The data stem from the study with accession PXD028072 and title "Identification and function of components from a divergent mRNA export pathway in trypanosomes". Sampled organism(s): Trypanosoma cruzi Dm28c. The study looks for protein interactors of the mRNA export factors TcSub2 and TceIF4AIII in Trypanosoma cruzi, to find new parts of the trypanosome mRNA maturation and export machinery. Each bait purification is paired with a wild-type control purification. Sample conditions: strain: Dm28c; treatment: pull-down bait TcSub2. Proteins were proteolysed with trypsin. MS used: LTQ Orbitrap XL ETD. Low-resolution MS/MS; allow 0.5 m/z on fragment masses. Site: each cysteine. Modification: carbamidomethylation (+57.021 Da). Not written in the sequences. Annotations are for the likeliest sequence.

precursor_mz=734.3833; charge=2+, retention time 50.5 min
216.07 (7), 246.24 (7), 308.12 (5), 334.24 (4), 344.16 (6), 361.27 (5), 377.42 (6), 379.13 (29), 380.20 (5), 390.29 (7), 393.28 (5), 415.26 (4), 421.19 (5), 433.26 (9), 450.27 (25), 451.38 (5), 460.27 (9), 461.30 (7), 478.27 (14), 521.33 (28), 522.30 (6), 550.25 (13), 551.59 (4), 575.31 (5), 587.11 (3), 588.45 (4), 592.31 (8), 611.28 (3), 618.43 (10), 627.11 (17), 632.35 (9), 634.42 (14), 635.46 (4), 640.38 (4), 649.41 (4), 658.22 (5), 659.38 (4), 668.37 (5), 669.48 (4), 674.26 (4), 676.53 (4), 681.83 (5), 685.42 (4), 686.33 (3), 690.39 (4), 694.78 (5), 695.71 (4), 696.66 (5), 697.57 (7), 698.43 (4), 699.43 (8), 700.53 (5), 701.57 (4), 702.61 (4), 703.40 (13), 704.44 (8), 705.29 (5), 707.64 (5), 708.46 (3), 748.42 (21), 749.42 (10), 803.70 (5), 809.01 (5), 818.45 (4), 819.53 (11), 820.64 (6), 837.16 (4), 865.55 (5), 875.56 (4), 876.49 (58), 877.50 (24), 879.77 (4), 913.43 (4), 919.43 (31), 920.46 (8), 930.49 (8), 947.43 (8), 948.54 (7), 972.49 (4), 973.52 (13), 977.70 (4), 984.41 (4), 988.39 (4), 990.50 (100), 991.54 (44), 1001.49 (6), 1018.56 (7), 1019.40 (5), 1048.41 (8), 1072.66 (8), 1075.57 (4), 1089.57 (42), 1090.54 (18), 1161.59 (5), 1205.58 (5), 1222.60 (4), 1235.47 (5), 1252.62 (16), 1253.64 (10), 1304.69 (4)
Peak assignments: y2 (246.24), y3 (393.28), y4 (450.27), y5 (521.33), y6 (634.42), y7 (748.42), y8 (819.53), y9 (876.49), y10 (990.50), y11 (1089.57), y12 (1252.62), y12²⁺ (627.11), b2 (216.07), b3 (379.13), b4 (478.27), b5 (592.31), b6 (649.41), b9 (947.43), b10 (1018.56), b11 (1075.57), b12 (1222.60), y4-NH3 (433.26), y10-H2O (972.49), y10-NH3 (973.52), y11-NH3 (1072.66), b4-H2O (460.27), b5-NH3 (575.31), b6-NH3 (632.35), b9-NH3 (930.49), b10-NH3 (1001.49), b12-NH3 (1205.58), b13-NH3 (1304.69), a9 (919.43), b3 isotope (380.20), y4 isotope (451.38), y5 isotope (522.30), y6 isotope (635.46), y7 isotope (749.42), y8 isotope (820.64), y9 isotope (877.50), y10 isotope (991.54), b10 isotope (1019.40), y11 isotope (1090.54), y12 isotope (1253.64)
Top hit: TNYVNGANIAGFVK (secure, 99%)
Elemental formula: C66H102N18O20
Calculated monoisotopic mass: 1466.7518 Da
Matched intensity: 70%
From protein: glutamate dehydrogenase (NADP(+)) (TCDM_10134, V5AND5)
Position in protein: 255-268